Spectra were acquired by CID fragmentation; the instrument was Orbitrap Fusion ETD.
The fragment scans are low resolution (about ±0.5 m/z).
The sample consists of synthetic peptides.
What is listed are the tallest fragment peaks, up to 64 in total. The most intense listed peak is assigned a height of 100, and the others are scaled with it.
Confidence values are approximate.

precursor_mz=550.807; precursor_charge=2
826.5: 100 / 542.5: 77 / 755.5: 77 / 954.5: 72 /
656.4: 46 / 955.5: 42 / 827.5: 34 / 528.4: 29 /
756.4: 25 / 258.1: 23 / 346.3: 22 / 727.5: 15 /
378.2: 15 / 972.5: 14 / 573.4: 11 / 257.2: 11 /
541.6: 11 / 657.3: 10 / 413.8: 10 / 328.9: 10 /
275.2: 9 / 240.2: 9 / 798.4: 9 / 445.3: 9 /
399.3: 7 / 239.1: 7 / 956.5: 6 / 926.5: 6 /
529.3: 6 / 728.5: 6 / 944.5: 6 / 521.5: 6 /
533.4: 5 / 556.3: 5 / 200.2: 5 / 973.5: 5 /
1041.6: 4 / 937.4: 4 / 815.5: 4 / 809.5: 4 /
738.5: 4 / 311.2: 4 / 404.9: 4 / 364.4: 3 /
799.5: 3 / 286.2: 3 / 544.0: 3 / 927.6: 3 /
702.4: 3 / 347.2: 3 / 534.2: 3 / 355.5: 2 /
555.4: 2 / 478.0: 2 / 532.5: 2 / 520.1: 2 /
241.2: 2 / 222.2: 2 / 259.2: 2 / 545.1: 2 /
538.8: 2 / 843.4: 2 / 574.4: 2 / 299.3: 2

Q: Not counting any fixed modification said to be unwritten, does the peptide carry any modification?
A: No reportable modification.

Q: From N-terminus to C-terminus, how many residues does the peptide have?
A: The peptide is 9 residues long.

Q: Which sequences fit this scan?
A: RELEQVAQK, 99%

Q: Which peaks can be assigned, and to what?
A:
| m/z | ion |
|---|---|
| 275.2 | y_2 |
| 346.3 | y_3 |
| 445.3 | y_4 |
| 573.4 | y_5 |
| 702.4 | y_6 |
| 815.5 | y_7 |
| 944.5 | y_8 |
| 286.2 | b_2 |
| 399.3 | b_3 |
| 528.4 | b_4 |
| 656.4 | b_5 |
| 328.9 | b_5²⁺ |
| 755.5 | b_6 |
| 378.2 | b_6²⁺ |
| 826.5 | b_7 |
| 413.8 | b_7²⁺ |
| 954.5 | b_8 |
| 257.2 | y_2-H2O |
| 555.4 | y_5-H2O |
| 556.3 | y_5-NH3 |
| 738.5 | b_6-NH3 |
| 809.5 | b_7-NH3 |
| 937.4 | b_8-NH3 |
| 727.5 | a_6 |
| 258.1 | a_2 or y_2-NH3 |
| 798.4 | y_7-NH3 or a_7 |
| 541.6 | parent-H2O²⁺ |
| 529.3 | b_4 13C |
| 574.4 | y_5 13C |
| 657.3 | b_5 13C |
| 756.4 | b_6 13C |
| 827.5 | b_7 13C |
| 955.5 | b_8 13C |

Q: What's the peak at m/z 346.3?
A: m/z 346.3 is due to y_3, that is, the last 3 residues (AQK), charge 1+.